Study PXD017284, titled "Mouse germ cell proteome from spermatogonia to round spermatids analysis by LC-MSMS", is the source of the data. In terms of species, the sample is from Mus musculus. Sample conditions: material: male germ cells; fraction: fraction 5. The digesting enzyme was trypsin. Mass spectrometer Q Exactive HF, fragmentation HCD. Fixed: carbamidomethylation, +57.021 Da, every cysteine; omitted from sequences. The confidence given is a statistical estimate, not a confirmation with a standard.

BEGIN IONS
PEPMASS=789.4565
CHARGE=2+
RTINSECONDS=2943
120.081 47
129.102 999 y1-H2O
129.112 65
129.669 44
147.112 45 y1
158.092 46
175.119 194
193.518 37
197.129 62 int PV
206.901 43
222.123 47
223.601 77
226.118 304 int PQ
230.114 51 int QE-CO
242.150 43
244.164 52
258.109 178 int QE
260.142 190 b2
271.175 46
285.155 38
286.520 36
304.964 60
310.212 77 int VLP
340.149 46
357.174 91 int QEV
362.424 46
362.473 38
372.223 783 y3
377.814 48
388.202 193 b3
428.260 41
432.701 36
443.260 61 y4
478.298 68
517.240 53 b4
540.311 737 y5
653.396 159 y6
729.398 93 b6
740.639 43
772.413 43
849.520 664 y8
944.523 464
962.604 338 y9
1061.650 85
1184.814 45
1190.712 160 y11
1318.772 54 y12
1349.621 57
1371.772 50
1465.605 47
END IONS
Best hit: MKQEVLPVLPAPQK, confident
Mods: none
Formula: C72H124N18O19S
Monoisotopic mass: 1576.9011 Da
Matched intensity: 72%
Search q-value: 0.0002
Measured neutral mass: 1576.898 Da
Order taken from the database: M1-K2, P7-V8, P12-Q13